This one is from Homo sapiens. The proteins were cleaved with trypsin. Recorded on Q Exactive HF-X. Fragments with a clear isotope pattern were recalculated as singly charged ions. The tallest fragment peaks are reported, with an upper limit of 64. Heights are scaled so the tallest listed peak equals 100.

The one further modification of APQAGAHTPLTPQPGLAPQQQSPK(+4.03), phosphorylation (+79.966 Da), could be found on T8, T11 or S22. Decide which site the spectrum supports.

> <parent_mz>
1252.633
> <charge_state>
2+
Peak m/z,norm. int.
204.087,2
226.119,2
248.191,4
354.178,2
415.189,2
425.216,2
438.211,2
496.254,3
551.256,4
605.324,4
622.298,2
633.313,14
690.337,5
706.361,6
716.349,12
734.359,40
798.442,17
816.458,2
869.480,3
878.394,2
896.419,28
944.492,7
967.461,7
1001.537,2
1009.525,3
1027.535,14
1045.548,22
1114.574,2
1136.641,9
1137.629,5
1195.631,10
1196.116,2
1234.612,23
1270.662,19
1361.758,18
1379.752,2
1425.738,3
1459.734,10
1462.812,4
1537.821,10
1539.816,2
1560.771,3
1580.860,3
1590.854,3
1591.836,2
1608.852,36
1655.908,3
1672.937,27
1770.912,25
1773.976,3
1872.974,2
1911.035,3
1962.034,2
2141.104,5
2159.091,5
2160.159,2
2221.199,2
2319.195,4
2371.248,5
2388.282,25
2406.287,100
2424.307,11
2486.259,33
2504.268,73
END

S22 bears the modification, and the peptide is APQAGAHTPLTPQPGLAPQQQS(+79.97)PK(+4.03). Judged by y7 at 896.419, y11 at 1234.612 and b17 at 1608.852, the fit is to S22 and not to T11. b8 at 734.359, y7 at 896.419 and b17 at 1608.852 can be matched with the modification on S22, but not with it on T8.

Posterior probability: 98%
Ion assignments: 226.119 is internal PQ | 248.191 is y2 | 354.178 is internal PQQ | 415.189 is y3 | 425.216 is b5 | 496.254 is b6 | 633.313 is b7 | 706.361 is a8 | 716.349 is b8-H2O | 734.359 is b8 | 798.442 is y7-H3PO4 | 869.480 is y8-H3PO4 | 896.419 is y7 | 944.492 is b10 | 967.461 is y8 | 1027.535 is b11-H2O | 1045.548 is b11 | 1136.641 is y11-H3PO4 | 1234.612 is y11 | 1270.662 is b13 | 1361.758 is y13-H3PO4 | 1459.734 is y13 | 1462.812 is y14-H3PO4 | 1537.821 is b16 | 1560.771 is y14 | 1580.860 is a17 | 1590.854 is b17-H2O | 1591.836 is b17-NH3 | 1608.852 is b17 | 1672.937 is y16-H3PO4 | 1770.912 is y16 | 1773.976 is y17-H3PO4 | 1911.035 is y18-H3PO4 | 1962.034 is b20 | 2159.091 is b22-H3PO4 | 2504.268 is parent